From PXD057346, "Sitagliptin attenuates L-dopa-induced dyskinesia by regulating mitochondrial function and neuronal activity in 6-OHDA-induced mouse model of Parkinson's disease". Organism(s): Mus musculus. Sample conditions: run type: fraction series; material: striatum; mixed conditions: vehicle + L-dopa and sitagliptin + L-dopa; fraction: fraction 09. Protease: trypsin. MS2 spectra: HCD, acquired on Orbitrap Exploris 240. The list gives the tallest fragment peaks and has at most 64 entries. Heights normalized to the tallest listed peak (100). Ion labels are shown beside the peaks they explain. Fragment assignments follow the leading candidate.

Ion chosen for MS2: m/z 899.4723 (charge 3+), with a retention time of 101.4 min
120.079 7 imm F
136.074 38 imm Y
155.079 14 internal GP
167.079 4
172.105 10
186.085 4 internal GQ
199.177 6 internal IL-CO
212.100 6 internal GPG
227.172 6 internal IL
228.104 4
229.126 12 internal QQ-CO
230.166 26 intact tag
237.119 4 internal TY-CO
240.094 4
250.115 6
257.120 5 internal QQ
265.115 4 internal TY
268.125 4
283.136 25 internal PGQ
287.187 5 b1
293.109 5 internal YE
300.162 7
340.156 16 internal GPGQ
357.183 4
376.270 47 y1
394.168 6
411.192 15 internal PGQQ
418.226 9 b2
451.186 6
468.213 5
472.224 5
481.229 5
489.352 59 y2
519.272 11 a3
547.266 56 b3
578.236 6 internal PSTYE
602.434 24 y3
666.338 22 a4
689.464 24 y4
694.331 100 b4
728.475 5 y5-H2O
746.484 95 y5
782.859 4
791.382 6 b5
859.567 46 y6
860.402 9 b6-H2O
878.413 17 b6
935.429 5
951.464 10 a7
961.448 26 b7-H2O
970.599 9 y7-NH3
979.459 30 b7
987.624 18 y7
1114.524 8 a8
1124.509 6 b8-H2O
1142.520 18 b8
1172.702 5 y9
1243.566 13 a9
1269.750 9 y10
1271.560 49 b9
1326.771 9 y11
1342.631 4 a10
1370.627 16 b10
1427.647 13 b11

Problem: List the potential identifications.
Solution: [TMT6plex]-GMEFPSTYEVGPGQQLGSILK[TMT6plex]
Assignment confidence: firm, 99%
Could also be: n/a